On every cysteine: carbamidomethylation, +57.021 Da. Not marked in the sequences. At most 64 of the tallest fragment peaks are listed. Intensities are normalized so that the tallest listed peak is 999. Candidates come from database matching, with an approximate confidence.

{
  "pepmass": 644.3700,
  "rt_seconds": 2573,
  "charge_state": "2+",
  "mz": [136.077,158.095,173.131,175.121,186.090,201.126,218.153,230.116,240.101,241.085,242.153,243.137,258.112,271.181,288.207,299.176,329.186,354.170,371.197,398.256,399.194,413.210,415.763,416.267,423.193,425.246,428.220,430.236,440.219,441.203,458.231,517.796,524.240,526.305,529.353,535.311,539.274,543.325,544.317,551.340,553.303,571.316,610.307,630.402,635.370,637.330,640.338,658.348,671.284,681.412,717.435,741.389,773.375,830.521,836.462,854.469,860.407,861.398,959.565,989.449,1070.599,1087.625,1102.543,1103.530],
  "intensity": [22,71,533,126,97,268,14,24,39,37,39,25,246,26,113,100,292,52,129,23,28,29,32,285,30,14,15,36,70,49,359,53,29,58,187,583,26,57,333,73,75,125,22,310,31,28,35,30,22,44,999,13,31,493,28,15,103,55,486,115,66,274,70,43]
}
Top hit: SIQELSTIQIR, probability 99%
Formula: C55H98N16O19; Precursor error: +4.7 ppm; Intensity explained: 84%; Backbone bonds with an ion: 9 of 10; Source protein: A-type voltage-gated potassium channel KCND2 (KCND2, Q9NZV8); Protein positions: 552-562; Order taken from the database: S1-I2
Peak labels:
y6+	717.435
y9-H2O++	535.311
a2+	173.131
y7+	830.521
y8+	959.565
b4+	458.231
y9++	544.317
y5+	630.402
b3+	329.186
y3+	416.267
y9+	1087.625
b2+	201.126
internal-QE	258.112
y4+	529.353
internal-IQE	371.197
y1+	175.121
b5+	571.316
y2+	288.207
b5-H2O+	553.303
y1-NH3+	158.095
b4-H2O+	440.219
y9-NH3+	1070.599
b4-NH3+	441.203
internal-IQ	242.153
internal-QE-H2O	240.101
a4+	430.236
b6-H2O+	640.338
y7++	415.763
precursor-H2O++	635.370
b6+	658.348
y2-NH3+	271.181
internal-EL	243.137
internal-QE-CO	230.116
y3-H2O+	398.256
b8-H2O+	854.469
b7-H2O+	741.389

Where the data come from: The sample material stems from Homo sapiens. Ions fragmented via HCD.